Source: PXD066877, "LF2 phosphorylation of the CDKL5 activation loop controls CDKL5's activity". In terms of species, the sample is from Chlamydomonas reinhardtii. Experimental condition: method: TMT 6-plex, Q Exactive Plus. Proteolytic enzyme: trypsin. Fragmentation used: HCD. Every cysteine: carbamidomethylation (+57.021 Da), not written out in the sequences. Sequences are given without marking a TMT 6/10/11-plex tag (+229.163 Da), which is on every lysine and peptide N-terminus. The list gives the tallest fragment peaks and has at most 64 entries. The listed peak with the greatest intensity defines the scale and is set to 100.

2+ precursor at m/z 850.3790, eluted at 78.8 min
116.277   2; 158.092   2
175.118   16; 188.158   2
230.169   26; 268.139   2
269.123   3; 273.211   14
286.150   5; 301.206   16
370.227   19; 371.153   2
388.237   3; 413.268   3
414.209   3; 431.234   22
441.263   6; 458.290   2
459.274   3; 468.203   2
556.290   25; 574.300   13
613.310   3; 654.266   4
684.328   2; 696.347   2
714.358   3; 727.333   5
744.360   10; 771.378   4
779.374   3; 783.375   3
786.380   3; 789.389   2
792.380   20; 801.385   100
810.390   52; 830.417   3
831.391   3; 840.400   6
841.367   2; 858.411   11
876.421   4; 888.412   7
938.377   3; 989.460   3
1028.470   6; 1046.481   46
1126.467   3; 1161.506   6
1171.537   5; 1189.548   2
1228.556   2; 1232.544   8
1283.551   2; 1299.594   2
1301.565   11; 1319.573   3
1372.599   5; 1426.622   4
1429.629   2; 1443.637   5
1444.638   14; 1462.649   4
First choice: AS[+79.9663]ADGTGSPSEGAQR - high, 99%
Mods: phosphorylation on S2 | Formula: C61[13C]4H108N20[15N]O30P | Share of listed intensity explained: 69% | Organism: Chlamydomonas reinhardtii | Observed mass: 1698.743 Da
Peak annotations:
158.092,y1-NH3
175.118,y1
230.169,tag ion
273.211,a1
286.150,y2-NH3
301.206,b1
370.227,b2-H3PO4
371.153,int. PSEG
414.209,y4-NH3
431.234,y4
441.263,b3-H3PO4
468.203,b2
556.290,b4-H3PO4
613.310,b5-H3PO4
654.266,b4
714.358,b6-H3PO4
727.333,y7-NH3
744.360,y7
771.378,b7-H3PO4
801.385,precursor-H3PO4^2
831.391,y8
841.367,precursor-H2O^2
858.411,b8-H3PO4
888.412,y9
938.377,b8-H2O
989.460,y10
1028.470,y11-H2O
1046.481,y11
1161.506,y12
1171.537,b11-H3PO4
1228.556,b12-H3PO4
1232.544,y13
1299.594,b13-H3PO4
1301.565,y14-H3PO4